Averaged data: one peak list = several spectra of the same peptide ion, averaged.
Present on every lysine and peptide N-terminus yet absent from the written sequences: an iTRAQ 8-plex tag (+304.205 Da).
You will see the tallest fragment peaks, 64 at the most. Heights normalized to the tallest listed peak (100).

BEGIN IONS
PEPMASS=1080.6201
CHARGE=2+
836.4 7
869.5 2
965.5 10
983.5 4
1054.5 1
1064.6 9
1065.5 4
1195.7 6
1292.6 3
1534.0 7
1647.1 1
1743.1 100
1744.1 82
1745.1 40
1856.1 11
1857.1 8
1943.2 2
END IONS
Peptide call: LPLGLANLVEAAVSEGFR 90%
PTMs: only the fixed ones; Chemical formula: C91[13C]7H162N25[15N]O28; Calculated mass: 2159.2257 Da; Cleavages seen: 6 of 17; Order taken from the database: P2-A6, A11-R18
Peak labels: 1743.1 -> y17, 1744.1 -> y17 13C, 965.5 -> y9 or b7-H2O, 1064.6 -> y10, 836.4 -> y8, 1195.7 -> b9, 1065.5 -> y10 13C, 983.5 -> b7, 869.5 -> b6

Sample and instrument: Sample source (organism): Arabidopsis thaliana. Ion dissociation was performed by CID. Low-resolution MS/MS; allow 0.5 m/z on fragment masses.